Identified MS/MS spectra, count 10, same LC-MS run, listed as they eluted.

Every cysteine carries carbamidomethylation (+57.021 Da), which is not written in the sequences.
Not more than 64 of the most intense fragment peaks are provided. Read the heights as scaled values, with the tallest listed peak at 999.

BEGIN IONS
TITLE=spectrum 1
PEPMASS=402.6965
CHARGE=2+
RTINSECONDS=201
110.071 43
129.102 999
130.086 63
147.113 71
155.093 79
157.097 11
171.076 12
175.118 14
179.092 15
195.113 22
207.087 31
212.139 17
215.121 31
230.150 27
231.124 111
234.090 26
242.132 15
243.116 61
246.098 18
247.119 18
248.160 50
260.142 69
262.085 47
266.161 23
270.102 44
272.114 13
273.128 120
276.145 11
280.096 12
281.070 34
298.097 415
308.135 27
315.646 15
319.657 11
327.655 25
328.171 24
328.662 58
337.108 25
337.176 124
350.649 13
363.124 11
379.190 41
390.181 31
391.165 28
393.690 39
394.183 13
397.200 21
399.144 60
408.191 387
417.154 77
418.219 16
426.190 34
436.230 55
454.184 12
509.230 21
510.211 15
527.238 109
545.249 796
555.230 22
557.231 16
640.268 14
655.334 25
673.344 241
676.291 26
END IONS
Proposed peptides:
#1 MKHCTK (confidence 0.99)
Marked peaks: 110.071 = immonium H, 129.102 = y1-H2O, 130.086 = y1-NH3, 147.113 = y1, 230.150 = y2-H2O, 234.090 = internal CT-CO, 242.132 = b2-H2O, 243.116 = b2-NH3, 248.160 = y2, 260.142 = b2, 262.085 = internal CT, 266.161 = internal KH, 270.102 = internal HC-CO, 273.128 = y4++, 298.097 = internal HC, 328.171 = y5-H2O++, 328.662 = y5-NH3++, 337.176 = y5++, 379.190 = b3-H2O, 390.181 = y3-H2O, 391.165 = y3-NH3, 393.690 = precursor-H2O++, 394.183 = precursor-NH3++, 397.200 = b3, 399.144 = internal HCT, 408.191 = y3, 426.190 = internal KHC, 527.238 = y4-H2O, 545.249 = y4, 557.231 = b4, 640.268 = b5-H2O, 655.334 = y5-H2O, 673.344 = y5

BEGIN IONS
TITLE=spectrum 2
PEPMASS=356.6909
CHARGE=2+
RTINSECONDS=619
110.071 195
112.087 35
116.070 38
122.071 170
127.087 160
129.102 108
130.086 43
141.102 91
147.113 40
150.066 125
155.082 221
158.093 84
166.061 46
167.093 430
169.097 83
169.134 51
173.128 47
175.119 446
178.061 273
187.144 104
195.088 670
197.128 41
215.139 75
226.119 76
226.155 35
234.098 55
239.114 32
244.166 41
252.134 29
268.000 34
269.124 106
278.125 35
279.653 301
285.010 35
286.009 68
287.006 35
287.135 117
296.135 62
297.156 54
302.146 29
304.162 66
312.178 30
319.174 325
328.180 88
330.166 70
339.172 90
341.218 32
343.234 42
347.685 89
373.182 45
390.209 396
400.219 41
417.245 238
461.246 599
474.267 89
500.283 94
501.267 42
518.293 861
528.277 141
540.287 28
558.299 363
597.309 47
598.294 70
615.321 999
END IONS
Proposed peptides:
#1 PGPAAGSR (confidence 0.99)
Marked peaks: 112.087 = immonium R-NH3, 127.087 = a2, 141.102 = internal PA-CO, 155.082 = b2, 158.093 = y1-NH3, 169.097 = internal PA, 175.119 = y1, 226.119 = internal GPA, 252.134 = b3, 279.653 = y6++, 287.135 = internal AAGS, 297.156 = internal GPAA, 302.146 = y3-NH3, 319.174 = y3, 347.685 = precursor-H2O++, 373.182 = y4-NH3, 390.209 = y4, 461.246 = y5, 540.287 = y6-H2O, 558.299 = y6, 597.309 = y7-H2O, 598.294 = y7-NH3, 615.321 = y7

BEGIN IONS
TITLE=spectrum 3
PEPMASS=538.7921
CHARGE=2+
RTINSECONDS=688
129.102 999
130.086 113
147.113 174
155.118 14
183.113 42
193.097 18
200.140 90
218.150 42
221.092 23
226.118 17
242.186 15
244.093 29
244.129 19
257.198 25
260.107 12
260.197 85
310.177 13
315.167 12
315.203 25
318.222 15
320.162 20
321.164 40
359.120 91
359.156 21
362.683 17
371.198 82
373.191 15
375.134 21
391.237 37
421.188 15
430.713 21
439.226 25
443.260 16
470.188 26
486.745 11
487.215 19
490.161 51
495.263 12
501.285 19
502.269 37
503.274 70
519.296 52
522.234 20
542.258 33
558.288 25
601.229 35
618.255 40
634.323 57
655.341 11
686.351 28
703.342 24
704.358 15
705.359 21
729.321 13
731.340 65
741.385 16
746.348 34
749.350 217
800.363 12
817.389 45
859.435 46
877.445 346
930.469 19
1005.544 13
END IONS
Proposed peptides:
#1 AKKDDQMLK (confidence 0.99)
Marked peaks: 129.102 = y1-H2O, 130.086 = y1-NH3, 147.113 = y1, 183.113 = b2-NH3, 200.140 = b2, 242.186 = y2-H2O, 244.093 = internal DQ, 244.129 = internal KD, 257.198 = internal KK, 260.107 = internal QM, 260.197 = y2, 359.120 = internal DDQ, 359.156 = internal KDD, 373.191 = internal QML, 375.134 = internal DQM, 391.237 = y3, 430.713 = y7-NH3++, 439.226 = y7++, 443.260 = b4, 487.215 = internal KDDQ, 490.161 = internal DDQM, 501.285 = y4-H2O, 502.269 = y4-NH3, 503.274 = y8++, 519.296 = y4, 558.288 = b5, 634.323 = y5, 686.351 = b6, 731.340 = y6-H2O, 749.350 = y6, 800.363 = b7-NH3, 817.389 = b7, 859.435 = y7-H2O, 877.445 = y7, 930.469 = b8, 1005.544 = y8

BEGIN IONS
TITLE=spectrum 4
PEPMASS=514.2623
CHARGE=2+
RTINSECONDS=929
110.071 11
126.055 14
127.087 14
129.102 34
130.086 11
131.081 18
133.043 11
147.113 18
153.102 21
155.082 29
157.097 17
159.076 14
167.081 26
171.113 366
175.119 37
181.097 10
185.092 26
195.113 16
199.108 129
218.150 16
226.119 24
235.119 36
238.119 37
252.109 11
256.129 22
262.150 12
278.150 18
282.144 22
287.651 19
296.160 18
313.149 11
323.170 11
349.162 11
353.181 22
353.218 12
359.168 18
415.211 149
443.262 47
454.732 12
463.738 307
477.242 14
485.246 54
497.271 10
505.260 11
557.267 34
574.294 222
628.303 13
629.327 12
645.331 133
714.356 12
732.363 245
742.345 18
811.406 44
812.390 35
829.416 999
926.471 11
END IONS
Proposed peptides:
#1 TPPSAPSQSR (confidence 0.99)
Marked peaks: 131.081 = internal SA-CO, 157.097 = internal PS-CO, 159.076 = internal SA, 167.081 = internal PS-H2O, 171.113 = a2, 175.119 = y1, 181.097 = b2-H2O, 185.092 = internal PS, 195.113 = internal PP, 199.108 = b2, 238.119 = internal PSA-H2O, 256.129 = internal PSA, 262.150 = y2, 278.150 = b3-H2O, 282.144 = internal PPS, 287.651 = y5++, 296.160 = b3, 313.149 = internal PSQ, 323.170 = y6++, 353.181 = internal PPSA, 415.211 = y8++, 454.732 = y9-H2O++, 463.738 = y9++, 477.242 = y4, 505.260 = precursor-H2O++, 557.267 = y5-NH3, 574.294 = y5, 628.303 = y6-NH3, 645.331 = y6, 714.356 = y7-H2O, 732.363 = y7, 811.406 = y8-H2O, 812.390 = y8-NH3, 829.416 = y8, 926.471 = y9

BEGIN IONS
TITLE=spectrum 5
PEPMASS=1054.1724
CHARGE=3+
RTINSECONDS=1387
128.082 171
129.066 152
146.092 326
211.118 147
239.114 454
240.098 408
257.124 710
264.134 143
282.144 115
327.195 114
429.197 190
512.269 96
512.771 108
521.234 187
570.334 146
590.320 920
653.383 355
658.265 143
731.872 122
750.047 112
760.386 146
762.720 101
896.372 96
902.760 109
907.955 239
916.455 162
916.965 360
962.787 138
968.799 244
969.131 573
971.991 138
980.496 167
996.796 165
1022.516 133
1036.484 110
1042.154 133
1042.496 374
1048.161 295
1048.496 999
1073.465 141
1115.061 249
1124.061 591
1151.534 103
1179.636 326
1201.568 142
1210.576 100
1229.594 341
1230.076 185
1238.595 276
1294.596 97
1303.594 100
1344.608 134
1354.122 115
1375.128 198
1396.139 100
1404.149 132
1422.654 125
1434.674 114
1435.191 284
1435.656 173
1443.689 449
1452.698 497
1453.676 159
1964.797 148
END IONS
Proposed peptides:
#1 QQPTTEGGDGETKPSQGPADGSRPEPQRPR (confidence 0.90)
Marked peaks: 239.114 = b2-H2O, 240.098 = b2-NH3, 257.124 = b2, 327.195 = y5++, 429.197 = internal PTTE, 590.320 = y10++, 653.383 = y5, 731.872 = y13++, 760.386 = y14++, 896.372 = b9-H2O, 907.955 = y17-NH3++, 916.455 = y17++, 968.799 = y28+++, 969.131 = y28+++ M+1, 971.991 = y18-NH3++, 980.496 = y18++, 1022.516 = y19-NH3++, 1048.161 = precursor-H2O+++, 1048.496 = precursor-NH3+++, 1115.061 = y21-H2O++, 1124.061 = y21++, 1179.636 = y10, 1201.568 = y23-NH3++, 1229.594 = y24-H2O++, 1230.076 = y24-NH3++, 1238.595 = y24++, 1294.596 = b26-NH3++, 1404.149 = y27++, 1443.689 = y28-H2O++, 1452.698 = y28++

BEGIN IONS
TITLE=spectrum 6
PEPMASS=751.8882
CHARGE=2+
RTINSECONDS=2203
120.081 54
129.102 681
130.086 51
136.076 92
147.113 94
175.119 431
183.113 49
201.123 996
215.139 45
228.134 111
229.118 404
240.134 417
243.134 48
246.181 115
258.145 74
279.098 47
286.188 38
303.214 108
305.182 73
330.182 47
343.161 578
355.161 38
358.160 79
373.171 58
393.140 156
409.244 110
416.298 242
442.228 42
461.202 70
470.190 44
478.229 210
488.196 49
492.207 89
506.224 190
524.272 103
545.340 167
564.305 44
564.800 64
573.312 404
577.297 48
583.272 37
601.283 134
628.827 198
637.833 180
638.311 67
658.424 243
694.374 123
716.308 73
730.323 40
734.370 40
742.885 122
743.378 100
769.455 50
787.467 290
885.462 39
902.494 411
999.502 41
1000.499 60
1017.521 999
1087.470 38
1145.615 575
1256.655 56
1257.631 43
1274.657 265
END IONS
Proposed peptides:
#1 DLEKDDELELKR (confidence 0.99)
Marked peaks: 175.119 = y1, 201.123 = a2, 215.139 = internal LE-CO, 229.118 = b2, 240.134 = internal EK-H2O, 243.134 = internal LE, 258.145 = internal EK, 286.188 = y2-NH3, 303.214 = y2, 355.161 = internal EKD-H2O, 358.160 = b3, 373.171 = internal EKD, 416.298 = y3, 488.196 = internal EKDD, 545.340 = y4, 564.305 = y9-H2O++, 564.800 = y9-NH3++, 573.312 = y9++, 583.272 = b5-H2O, 601.283 = b5, 628.827 = y10-H2O++, 637.833 = y10++, 658.424 = y5, 694.374 = y11++, 716.308 = b6, 742.885 = precursor-H2O++, 743.378 = precursor-NH3++, 769.455 = y6-H2O, 787.467 = y6, 885.462 = y7-NH3, 902.494 = y7, 999.502 = y8-H2O, 1000.499 = y8-NH3, 1017.521 = y8, 1087.470 = b9, 1145.615 = y9, 1256.655 = y10-H2O, 1257.631 = y10-NH3, 1274.657 = y10

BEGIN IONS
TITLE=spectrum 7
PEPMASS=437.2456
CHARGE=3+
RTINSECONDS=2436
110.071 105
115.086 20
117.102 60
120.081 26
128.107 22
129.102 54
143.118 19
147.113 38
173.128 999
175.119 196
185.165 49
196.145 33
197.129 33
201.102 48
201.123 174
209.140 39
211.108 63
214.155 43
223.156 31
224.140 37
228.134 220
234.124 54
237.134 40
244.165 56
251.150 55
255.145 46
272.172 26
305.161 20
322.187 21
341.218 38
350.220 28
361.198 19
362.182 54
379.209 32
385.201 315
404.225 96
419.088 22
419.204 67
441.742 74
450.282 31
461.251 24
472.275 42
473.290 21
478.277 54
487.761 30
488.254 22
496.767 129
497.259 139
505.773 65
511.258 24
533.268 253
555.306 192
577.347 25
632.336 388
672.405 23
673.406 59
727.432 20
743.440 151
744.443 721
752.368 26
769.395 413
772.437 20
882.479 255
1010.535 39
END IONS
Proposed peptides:
#1 SLVQLHVETQR (confidence 0.99)
Marked peaks: 110.071 = immonium H, 173.128 = a2, 175.119 = y1, 201.123 = b2, 209.140 = internal HV-CO, 223.156 = internal LH-CO, 228.134 = internal VQ, 237.134 = internal HV, 251.150 = internal LH, 341.218 = internal LVQ, 350.220 = internal LHV, 379.209 = internal QLH, 385.201 = y6++, 404.225 = y3, 441.742 = y7++, 478.277 = internal VQLH, 496.767 = y8-H2O++, 497.259 = y8-NH3++, 505.773 = y8++, 533.268 = y4, 555.306 = y9++, 632.336 = y5, 752.368 = y6-NH3, 769.395 = y6, 882.479 = y7, 1010.535 = y8

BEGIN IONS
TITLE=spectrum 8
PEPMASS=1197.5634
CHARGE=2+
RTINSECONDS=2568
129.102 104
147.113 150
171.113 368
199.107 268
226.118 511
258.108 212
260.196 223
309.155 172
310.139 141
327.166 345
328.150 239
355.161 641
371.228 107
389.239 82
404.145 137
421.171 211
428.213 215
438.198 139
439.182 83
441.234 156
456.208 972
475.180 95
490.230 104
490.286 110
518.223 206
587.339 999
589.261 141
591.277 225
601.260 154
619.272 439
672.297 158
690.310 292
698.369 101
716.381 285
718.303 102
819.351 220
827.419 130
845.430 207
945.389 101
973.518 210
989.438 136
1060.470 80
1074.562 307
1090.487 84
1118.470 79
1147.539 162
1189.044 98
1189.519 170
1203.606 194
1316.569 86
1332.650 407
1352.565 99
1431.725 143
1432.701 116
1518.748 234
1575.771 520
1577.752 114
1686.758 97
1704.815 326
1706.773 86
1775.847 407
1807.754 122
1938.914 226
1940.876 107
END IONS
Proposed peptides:
#1 TPQEYAEGSVEETKEEPTEIK (confidence 0.99)
Marked peaks: 129.102 = y1-H2O, 147.113 = y1, 171.113 = a2, 199.107 = b2, 226.118 = internal PQ, 258.108 = internal QE, 260.196 = y2, 309.155 = b3-H2O, 310.139 = b3-NH3, 327.166 = b3, 328.150 = internal EPT, 355.161 = internal PQE, 371.228 = y3-H2O, 389.239 = y3, 421.171 = internal QEY, 428.213 = a4, 438.198 = b4-H2O, 439.182 = b4-NH3, 441.234 = internal PTEI, 456.208 = b4, 490.286 = y4, 518.223 = internal PQEY, 587.339 = y5, 589.261 = internal PQEYA, 591.277 = a5, 601.260 = b5-H2O, 619.272 = b5, 672.297 = b6-H2O, 690.310 = b6, 698.369 = y6-H2O, 716.381 = y6, 718.303 = internal PQEYAE, 819.351 = b7, 827.419 = y7-H2O, 845.430 = y7, 945.389 = b9-H2O, 973.518 = y8, 1074.562 = y9, 1189.044 = precursor-NH3++, 1203.606 = y10, 1332.650 = y11, 1431.725 = y12, 1518.748 = y13, 1575.771 = y14, 1704.815 = y15, 1775.847 = y16, 1938.914 = y17

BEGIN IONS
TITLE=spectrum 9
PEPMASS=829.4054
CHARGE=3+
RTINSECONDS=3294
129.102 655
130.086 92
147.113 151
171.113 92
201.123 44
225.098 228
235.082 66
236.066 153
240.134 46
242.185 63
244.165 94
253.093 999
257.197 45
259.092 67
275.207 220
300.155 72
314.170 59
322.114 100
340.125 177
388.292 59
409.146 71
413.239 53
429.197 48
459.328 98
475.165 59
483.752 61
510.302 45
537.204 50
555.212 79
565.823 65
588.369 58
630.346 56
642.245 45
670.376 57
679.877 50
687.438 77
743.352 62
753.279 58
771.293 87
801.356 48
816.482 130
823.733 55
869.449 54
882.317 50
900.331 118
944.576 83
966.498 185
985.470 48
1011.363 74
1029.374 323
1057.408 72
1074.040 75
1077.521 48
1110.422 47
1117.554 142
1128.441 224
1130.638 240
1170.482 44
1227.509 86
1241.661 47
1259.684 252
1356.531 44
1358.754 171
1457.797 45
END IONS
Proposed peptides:
#1 DHSSQSEEEVVEGEKEVEALKK (confidence 0.90)
Marked peaks: 129.102 = y1-H2O, 130.086 = y1-NH3, 147.113 = y1, 225.098 = a2, 235.082 = b2-H2O, 242.185 = internal LK, 253.093 = b2, 257.197 = y2-H2O, 259.092 = internal EE, 275.207 = y2, 300.155 = internal VEA, 314.170 = internal EAL, 322.114 = b3-H2O, 340.125 = b3, 388.292 = y3, 409.146 = b4-H2O, 413.239 = internal VEAL, 429.197 = internal EVEA, 459.328 = y4, 475.165 = internal SEEE, 537.204 = b5-H2O, 555.212 = b5, 565.823 = y10++, 588.369 = y5, 630.346 = y11++, 642.245 = b6, 679.877 = y12++, 687.438 = y6, 753.279 = b7-H2O, 771.293 = b7, 816.482 = y7, 823.733 = precursor-NH3+++, 882.317 = b8-H2O, 900.331 = b8, 944.576 = y8, 966.498 = y17++, 1011.363 = b9-H2O, 1029.374 = b9, 1074.040 = y19++, 1110.422 = b10-H2O, 1117.554 = y20++, 1128.441 = b10, 1130.638 = y10, 1227.509 = b11, 1241.661 = y11-H2O, 1259.684 = y11, 1358.754 = y12

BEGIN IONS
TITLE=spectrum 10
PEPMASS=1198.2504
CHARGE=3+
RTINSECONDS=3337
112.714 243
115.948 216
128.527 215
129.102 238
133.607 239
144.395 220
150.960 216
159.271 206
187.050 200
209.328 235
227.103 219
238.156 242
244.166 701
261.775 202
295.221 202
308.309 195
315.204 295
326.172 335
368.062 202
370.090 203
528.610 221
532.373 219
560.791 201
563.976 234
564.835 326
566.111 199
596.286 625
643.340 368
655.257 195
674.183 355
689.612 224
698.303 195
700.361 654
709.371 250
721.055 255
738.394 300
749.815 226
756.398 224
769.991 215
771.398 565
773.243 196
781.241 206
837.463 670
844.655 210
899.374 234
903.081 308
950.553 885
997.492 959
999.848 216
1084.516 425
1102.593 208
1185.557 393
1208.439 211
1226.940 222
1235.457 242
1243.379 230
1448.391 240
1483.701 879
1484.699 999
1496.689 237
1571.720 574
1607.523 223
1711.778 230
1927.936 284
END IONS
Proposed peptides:
#1 LKHLDMVLPEVASSCGPSTSPSNTSPEAGPSSQPK (confidence 0.90)
Marked peaks: 129.102 = y1-H2O, 238.156 = b4-NH3++, 244.166 = y2, 326.172 = internal PEV, 643.340 = y6, 700.361 = y7, 738.394 = b6, 771.398 = y8, 837.463 = b7, 950.553 = b8, 997.492 = y10, 1084.516 = y11, 1483.701 = y15, 1484.699 = y15 M+1

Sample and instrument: Sample from Homo sapiens. Conditions of this sample: clinical group: histologically normal; time: adult; material: testis; extract: basic reversed-phase peptide fractionation; method: basic reversed-phase fractionation, LTQ Orbitrap Elite; fraction: 11. Proteolysis: trypsin. Ions fragmented via HCD.